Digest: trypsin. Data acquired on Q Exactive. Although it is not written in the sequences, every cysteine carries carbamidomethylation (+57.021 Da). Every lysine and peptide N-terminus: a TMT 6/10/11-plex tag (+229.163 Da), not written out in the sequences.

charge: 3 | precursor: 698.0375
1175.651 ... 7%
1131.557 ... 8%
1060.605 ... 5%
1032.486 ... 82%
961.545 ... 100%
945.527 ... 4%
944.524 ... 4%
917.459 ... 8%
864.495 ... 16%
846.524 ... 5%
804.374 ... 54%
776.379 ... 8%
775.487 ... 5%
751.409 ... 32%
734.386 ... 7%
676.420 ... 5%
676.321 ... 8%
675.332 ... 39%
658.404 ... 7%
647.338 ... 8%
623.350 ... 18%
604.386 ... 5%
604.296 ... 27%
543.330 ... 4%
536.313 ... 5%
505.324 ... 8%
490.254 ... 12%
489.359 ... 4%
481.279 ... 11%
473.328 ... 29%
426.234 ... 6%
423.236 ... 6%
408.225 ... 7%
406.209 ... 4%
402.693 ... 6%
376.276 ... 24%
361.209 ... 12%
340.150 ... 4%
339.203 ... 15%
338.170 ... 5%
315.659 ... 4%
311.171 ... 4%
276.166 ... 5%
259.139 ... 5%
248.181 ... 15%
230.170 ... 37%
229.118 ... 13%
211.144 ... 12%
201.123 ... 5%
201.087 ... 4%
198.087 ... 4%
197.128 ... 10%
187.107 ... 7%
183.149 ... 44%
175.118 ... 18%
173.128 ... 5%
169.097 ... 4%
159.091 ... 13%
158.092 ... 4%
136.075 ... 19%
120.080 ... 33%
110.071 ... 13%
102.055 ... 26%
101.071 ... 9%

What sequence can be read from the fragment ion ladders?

The precursor's neutral mass is 2091.091 Da, given m/z 698.0375 and charge 3+.

From a start of water plus a proton (19.018), the y ions read from the C-terminal end:
y1 175.118: +156.100 = R
y2 276.166: +101.048 = T
y3 423.236: +147.070 = F
y4 536.313: +113.077 = L/I
y5 623.350: +87.037 = S
y6 751.409: +128.059 = Q
y7 864.495: +113.086 = L/I
y8 961.545: +97.050 = P
y9 1060.605: +99.060 = V
y10 1175.651: +115.046 = D
From the final y ion to the full peptide (MH+): 916.45 = an unread stretch

From a start of one proton (1.007), the b ions read from the N-terminal end:
b1 361.209: +360.202 = M with the terminal +229.16
b2 490.254: +129.045 = E
b3 604.296: +114.042 = N
b4 675.332: +71.036 = A
b5 804.374: +129.042 = E
b6 917.459: +113.085 = L/I
b7 1032.486: +115.027 = D
b8 1131.557: +99.071 = V

The matched sequence, MENAELDVPIQSIFTR, has a theoretical mass of 2091.087 Da. The masses do not tell L from I, so that choice is not read from the ladders.

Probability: 99%
Fragment annotation:
ion	m/z
imm Q	101.071
imm E	102.055
imm F	120.080
y1-NH3+	158.092
int. SI-CO	173.128
y1+	175.118
int. PI-CO	183.149
int. VP	197.128
int. AE	201.087
int. SI	201.123
int. PI	211.144
int. LD	229.118
cleaved tag	230.170
y2-NH3+	259.139
y2+	276.166
int. PIQ	339.203
b1+	361.209
y3-NH3+	406.209
y3+	423.236
int. PIQS	426.234
y8++	481.279
b2+	490.254
y4+	536.313
b3+	604.296
y5+	623.350
a4+	647.338
b4+	675.332
y6-NH3+	734.386
y6+	751.409
a5+	776.379
b5+	804.374
y7+	864.495
b6+	917.459
y8-NH3+	944.524
y8-NH3+ 13C	945.527
y8+	961.545
b7+	1032.486
y9+	1060.605
b8+	1131.557
y10+	1175.651